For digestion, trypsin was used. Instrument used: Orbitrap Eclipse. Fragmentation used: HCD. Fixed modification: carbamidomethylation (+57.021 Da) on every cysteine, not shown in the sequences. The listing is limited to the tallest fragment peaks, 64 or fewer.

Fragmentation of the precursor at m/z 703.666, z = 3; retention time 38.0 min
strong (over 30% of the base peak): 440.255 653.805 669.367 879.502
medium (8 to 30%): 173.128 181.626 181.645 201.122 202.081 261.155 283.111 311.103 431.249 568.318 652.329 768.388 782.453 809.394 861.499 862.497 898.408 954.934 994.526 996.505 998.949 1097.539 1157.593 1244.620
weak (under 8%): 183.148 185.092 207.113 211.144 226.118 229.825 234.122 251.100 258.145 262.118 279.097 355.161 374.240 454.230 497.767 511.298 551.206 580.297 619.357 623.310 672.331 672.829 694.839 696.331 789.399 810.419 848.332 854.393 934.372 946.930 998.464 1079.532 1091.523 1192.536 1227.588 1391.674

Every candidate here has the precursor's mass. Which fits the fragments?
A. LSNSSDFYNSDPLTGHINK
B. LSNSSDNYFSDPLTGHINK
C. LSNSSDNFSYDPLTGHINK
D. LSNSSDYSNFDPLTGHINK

Answer: C
Count of matched b and y ions: 14 for A, 15 for B, 17 for C and 14 for D.

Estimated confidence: 0.99
Matched peaks: 173.128 is a2, 183.148 is int(PL-CO), 201.122 is b2, 202.081 is int(SN), 211.144 is int(PL), 234.122 is int(NF-CO), 251.100 is int(SY), 261.155 is y2, 262.118 is int(NF), 279.097 is int(YD), 374.240 is y3, 431.249 is y8-H2O 2+, 440.255 is y8 2+, 497.767 is y9 2+, 511.298 is y4, 568.318 is y5, 619.357 is int(PLTGHI), 669.367 is y6, 782.453 is y7, 848.332 is b8-NH3, 854.393 is y15 2+, 861.499 is y8-H2O, 862.497 is y8-H2O isotope, 879.502 is y8, 954.934 is y17 2+, 994.526 is y9, 998.464 is y18 2+, 1157.593 is y10, 1227.588 is y11-NH3, 1244.620 is y11, 1391.674 is y12